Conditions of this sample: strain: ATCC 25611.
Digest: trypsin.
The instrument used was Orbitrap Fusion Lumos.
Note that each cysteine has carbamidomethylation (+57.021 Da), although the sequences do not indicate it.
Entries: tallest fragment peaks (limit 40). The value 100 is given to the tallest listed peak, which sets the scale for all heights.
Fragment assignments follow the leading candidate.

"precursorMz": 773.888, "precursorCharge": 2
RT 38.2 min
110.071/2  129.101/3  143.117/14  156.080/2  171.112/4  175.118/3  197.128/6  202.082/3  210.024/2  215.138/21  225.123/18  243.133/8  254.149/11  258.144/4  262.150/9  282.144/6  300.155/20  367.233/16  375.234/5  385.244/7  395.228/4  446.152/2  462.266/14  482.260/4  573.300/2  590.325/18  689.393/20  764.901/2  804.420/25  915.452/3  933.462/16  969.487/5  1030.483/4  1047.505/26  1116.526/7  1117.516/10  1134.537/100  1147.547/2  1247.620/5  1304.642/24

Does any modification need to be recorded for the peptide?
No modification to report.

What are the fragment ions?
  175.118 y1+
  262.150 y2+
  375.234 y3+
  462.266 y4+
  590.325 y5+
  689.393 y6+
  804.420 y7+
  933.462 y8+
  1047.505 y9+
  1134.537 y10+
  1247.620 y11+
  1304.642 y12+
  243.133 b2+
  300.155 b3+
  573.300 y5-NH3+
  915.452 y8-H2O+
  1030.483 y9-NH3+
  1116.526 y10-H2O+
  1117.516 y10-NH3+
  225.123 b2-H2O+
  282.144 b3-H2O+
  395.228 b4-H2O+
  482.260 b5-H2O+
  215.138 a2+
  143.117 LG-CO internal
  171.112 LG internal
  202.082 SN internal
  258.144 GIS internal
  446.152 SNED internal

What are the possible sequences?
- ELGISNEDVQSLSR, probability 0.99

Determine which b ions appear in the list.
b2 and b3.

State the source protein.
Signal peptidase I (CTI18_03305, A0A0S3UKA9), residues 311 to 324; it is shared, with other genes numbering 10.